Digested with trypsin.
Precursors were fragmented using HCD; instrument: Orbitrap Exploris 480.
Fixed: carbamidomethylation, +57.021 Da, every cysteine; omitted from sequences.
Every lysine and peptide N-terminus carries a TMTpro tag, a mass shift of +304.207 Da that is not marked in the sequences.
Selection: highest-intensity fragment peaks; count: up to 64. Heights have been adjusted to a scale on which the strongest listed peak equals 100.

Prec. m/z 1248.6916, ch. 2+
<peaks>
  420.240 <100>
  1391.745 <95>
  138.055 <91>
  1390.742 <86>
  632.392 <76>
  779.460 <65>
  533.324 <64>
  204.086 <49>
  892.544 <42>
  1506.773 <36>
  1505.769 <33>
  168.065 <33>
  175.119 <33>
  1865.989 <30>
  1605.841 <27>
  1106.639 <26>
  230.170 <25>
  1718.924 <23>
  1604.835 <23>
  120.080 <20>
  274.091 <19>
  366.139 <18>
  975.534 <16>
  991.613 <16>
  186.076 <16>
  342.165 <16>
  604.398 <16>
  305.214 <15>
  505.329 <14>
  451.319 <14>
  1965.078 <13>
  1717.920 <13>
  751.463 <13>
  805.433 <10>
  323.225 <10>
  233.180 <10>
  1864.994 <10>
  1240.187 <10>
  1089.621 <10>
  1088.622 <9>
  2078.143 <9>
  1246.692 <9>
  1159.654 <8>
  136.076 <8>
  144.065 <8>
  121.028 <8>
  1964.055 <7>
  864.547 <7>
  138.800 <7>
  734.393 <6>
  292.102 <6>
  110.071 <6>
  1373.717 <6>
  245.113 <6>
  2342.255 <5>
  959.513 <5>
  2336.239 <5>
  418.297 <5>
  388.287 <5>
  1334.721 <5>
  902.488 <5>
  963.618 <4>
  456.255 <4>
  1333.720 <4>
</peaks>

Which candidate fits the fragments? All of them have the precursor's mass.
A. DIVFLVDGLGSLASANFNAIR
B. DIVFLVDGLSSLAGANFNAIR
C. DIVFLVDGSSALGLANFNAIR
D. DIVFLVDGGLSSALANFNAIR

Best fit: C
Totals of matched b and y ions: 17 for A, 17 for B, 21 for C and 17 for D.

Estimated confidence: confident
Ion assignments: Imm-F (120.080) | y1 (175.119) | cleaved tag (305.214) | b1 (420.240) | y4-17 (456.255) | a2 (505.329) | b2 (533.324) | a3 (604.398) | b3 (632.392) | y6 (734.393) | a4 (751.463) | b4 (779.460) | y7 (805.433) | a5 (864.547) | b5 (892.544) | a6 (963.618) | y9 (975.534) | b6 (991.613) | y10 (1088.622) | y10 M+1 (1089.621) | b7 (1106.639) | y11 (1159.654) | precursor-17^2+ (1240.187) | y12 (1246.692) | y13 (1333.720) | y13 M+1 (1334.721) | y14-17 (1373.717) | y14 (1390.742) | y14 M+1 (1391.745) | y15 (1505.769) | y15 M+1 (1506.773) | y16 (1604.835) | y16 M+1 (1605.841) | y17 (1717.920) | y17 M+1 (1718.924) | y18 (1864.994) | y19 (1964.055)